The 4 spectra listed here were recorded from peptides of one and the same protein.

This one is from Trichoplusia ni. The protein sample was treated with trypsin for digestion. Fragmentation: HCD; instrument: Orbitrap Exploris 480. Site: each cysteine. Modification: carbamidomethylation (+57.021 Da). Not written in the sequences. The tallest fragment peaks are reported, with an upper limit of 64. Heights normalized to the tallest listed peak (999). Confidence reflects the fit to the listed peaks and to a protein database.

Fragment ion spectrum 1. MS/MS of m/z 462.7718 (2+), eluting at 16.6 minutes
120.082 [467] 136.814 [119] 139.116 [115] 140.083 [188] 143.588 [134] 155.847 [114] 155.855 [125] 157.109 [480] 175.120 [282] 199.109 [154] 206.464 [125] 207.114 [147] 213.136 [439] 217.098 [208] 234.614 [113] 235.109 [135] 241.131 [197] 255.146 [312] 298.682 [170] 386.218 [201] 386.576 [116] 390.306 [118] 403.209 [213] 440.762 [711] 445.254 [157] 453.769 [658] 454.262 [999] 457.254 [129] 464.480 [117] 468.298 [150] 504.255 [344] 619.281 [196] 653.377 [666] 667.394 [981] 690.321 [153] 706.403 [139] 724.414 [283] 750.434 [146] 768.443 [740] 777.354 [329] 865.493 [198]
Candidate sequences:
1) RTPIAGGPR	0.99
Peak annotations:
157.109,y1-H2O
175.120,y1
199.109,int. TP
241.131,b2-NH3
255.146,y2-NH3
298.682,b6++
386.218,y4
453.769,parent-H2O++
454.262,parent-NH3++
457.254,y5
468.298,b4
653.377,b7
667.394,y7
750.434,b8
768.443,y8

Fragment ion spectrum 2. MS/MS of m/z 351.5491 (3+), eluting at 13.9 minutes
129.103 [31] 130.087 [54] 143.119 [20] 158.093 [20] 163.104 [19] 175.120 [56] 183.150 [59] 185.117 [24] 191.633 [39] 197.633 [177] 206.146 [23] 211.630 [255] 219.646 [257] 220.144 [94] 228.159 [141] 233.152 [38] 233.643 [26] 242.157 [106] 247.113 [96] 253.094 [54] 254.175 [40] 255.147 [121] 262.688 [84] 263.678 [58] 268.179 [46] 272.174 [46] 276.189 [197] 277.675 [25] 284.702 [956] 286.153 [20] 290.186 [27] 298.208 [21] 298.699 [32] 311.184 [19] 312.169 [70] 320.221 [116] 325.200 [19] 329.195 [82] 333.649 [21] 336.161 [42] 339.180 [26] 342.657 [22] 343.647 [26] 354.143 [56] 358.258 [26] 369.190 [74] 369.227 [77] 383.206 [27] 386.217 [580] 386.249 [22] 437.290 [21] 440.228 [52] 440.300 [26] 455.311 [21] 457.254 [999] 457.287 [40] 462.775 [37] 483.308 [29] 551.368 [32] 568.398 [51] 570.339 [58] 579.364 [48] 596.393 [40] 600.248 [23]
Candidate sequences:
1) KRTPIAGGPR	0.99
Peak annotations:
158.093,y1-NH3
175.120,y1
185.117,b3-NH3++
233.152,b4-H2O++
233.643,b4-NH3++
242.157,b4++
255.147,y2-NH3
268.179,b2-NH3
272.174,y2
290.186,b5-NH3++
298.699,b5++
311.184,y3-H2O
312.169,y3-NH3
329.195,y3
358.258,a3
369.190,y4-NH3
369.227,b3-NH3
386.217,y4
386.249,b3
440.228,y5-NH3
455.311,a4
457.254,y5
462.775,y9++
483.308,b4
568.398,a5
570.339,y6
579.364,b5-NH3
596.393,b5

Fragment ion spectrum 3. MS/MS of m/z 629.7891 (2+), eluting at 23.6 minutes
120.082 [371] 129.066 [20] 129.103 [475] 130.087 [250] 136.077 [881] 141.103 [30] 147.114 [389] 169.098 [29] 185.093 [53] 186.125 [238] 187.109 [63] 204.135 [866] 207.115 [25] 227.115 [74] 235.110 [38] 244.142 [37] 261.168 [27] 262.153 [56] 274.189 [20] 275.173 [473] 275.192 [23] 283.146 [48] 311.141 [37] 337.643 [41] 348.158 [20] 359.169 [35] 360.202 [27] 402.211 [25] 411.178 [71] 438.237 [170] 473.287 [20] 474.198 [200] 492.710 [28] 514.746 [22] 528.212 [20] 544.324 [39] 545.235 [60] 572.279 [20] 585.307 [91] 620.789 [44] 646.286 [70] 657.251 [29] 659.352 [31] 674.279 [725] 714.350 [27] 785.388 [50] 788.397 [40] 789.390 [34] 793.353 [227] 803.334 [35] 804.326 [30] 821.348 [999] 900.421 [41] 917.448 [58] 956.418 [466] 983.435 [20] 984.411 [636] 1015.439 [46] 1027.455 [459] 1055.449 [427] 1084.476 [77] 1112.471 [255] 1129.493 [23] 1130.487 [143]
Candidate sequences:
1) SRDDAEFYAGK	0.99
Peak annotations:
120.082,imm F
129.066,int. AG
129.103,y1-H2O
130.087,y1-NH3
136.077,imm Y
147.114,y1
186.125,y2-H2O
187.109,y2-NH3
204.135,y2
207.115,int. YA-CO
227.115,b2-NH3
235.110,int. YA
244.142,b2
275.173,y3
283.146,int. FY-CO
311.141,int. FY
337.643,b6++
348.158,int. AEF
359.169,b3
411.178,b7++
438.237,y4
474.198,b4
492.710,b8++
528.212,b5-NH3
545.235,b5
585.307,y5
620.789,parent-H2O++
646.286,a6
657.251,b6-NH3
674.279,b6
714.350,y6
785.388,y7
793.353,a7
803.334,b7-H2O
804.326,b7-NH3
821.348,b7
900.421,y8
956.418,a8
984.411,b8
1015.439,y9
1027.455,a9
1055.449,b9
1084.476,a10
1112.471,b10

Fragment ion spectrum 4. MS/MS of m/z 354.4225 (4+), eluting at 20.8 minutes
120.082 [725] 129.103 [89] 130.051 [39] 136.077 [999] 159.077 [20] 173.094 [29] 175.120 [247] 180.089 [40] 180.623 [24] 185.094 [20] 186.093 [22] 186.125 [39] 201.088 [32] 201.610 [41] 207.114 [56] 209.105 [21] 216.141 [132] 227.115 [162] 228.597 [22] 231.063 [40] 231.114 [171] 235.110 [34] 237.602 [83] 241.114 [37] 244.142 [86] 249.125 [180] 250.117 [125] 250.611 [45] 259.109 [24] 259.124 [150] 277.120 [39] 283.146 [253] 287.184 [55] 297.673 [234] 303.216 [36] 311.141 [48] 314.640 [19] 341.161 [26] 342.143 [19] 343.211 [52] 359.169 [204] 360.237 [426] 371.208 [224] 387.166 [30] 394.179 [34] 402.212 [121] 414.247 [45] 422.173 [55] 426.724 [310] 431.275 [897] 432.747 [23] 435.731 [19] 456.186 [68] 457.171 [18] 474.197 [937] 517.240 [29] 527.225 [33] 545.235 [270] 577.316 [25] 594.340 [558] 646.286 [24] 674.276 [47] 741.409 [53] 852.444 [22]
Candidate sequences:
1) SRDDAEFYAGKR	0.99
Peak annotations:
120.082,imm F
136.077,imm Y
173.094,int. AE-CO
175.120,y1
180.089,b3++
180.623,y3++
186.125,int. GK
201.088,int. AE
207.114,int. YA-CO
216.141,y4++
227.115,b2-NH3
228.597,b4-H2O++
231.063,int. DD
235.110,int. YA
237.602,b4++
244.142,b2
249.125,int. EF-CO
259.109,int. EF-H2O
277.120,int. EF
283.146,int. FY-CO
297.673,y5++
303.216,y2
311.141,int. FY
341.161,b3-H2O
342.143,b3-NH3
343.211,y3-NH3
359.169,b3
360.237,y3
371.208,y6++
387.166,int. RDD
414.247,y4-NH3
426.724,y7-H2O++
431.275,y4
435.731,y7++
456.186,b4-H2O
457.171,b4-NH3
474.197,b4
517.240,a5
527.225,b5-H2O
545.235,b5
577.316,y5-NH3
594.340,y5
646.286,a6
674.276,b6
741.409,y6
852.444,y7-H2O

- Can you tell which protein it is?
  Large ribosomal subunit protein eL33 (LOC113493012, A0A7E5VE68).

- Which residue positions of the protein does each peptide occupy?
  SRDDAEFYAGK (81-91), SRDDAEFYAGKR (81-92), KRTPIAGGPR (101-110), RTPIAGGPR (102-110).

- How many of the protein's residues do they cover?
  In residues: 22 of 159, or 14%.